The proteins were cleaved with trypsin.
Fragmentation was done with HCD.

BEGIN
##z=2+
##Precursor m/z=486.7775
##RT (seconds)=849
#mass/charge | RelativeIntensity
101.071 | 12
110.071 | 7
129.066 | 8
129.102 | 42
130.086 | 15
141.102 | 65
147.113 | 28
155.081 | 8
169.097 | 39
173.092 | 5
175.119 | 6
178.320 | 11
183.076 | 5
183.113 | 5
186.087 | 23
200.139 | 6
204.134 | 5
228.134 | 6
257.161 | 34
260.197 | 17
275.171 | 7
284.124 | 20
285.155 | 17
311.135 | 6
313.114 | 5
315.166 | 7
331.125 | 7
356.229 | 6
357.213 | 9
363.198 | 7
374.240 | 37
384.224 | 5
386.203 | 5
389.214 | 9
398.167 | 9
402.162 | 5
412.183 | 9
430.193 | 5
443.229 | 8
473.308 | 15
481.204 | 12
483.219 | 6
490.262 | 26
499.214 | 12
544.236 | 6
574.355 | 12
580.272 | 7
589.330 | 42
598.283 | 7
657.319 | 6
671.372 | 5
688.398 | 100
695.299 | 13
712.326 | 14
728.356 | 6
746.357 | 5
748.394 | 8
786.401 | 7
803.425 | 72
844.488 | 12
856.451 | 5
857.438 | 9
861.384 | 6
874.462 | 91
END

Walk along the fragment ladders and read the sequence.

The 2+ precursor at m/z 486.7775 corresponds to a neutral mass of 971.540 Da.

y series read C-terminus first; origin at water plus a proton (19.018):
y1 147.113: +128.095 = K
y2 204.134: +57.021 = G
y3 275.171: +71.037 = A
y4 389.214: +114.043 = N
y5 490.262: +101.048 = T
y6 589.330: +99.068 = V
y7 688.398: +99.068 = V
y(n) 844.488: +156.090 = possibly R, or G + V
Last y ion to whole peptide (MH+): 128.06 = possibly Q, or A + G

b ions in order from the N-terminus, measured from a proton (1.007):
b(n) 129.066: +128.059 = possibly Q, or A + G
b(n) 186.087: +57.021 = G
b(n) 285.155: +99.068 = V
b(n) 384.224: +99.069 = V

These singly charged ions give only part of the sequence: [128.059 Da]GVVVTNAGK.

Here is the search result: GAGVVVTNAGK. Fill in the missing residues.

Gap 128.059 -> GA (128.059)
Total: 971.540 Da calculated, 971.540 Da from the precursor.

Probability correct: 99%
Marked peaks:
101.07,a2
129.07,b2
129.10,y1-H2O
130.09,y1-NH3
147.11,y1
186.09,b3
204.13,y2
228.13,internal AGV
257.16,y3-H2O
275.17,y3
285.16,b4
315.17,internal VTN
356.23,a5
384.22,b5
386.20,internal VTNA
389.21,y4
490.26,y5
589.33,y6
671.37,y7-NH3
688.40,y7
844.49,y9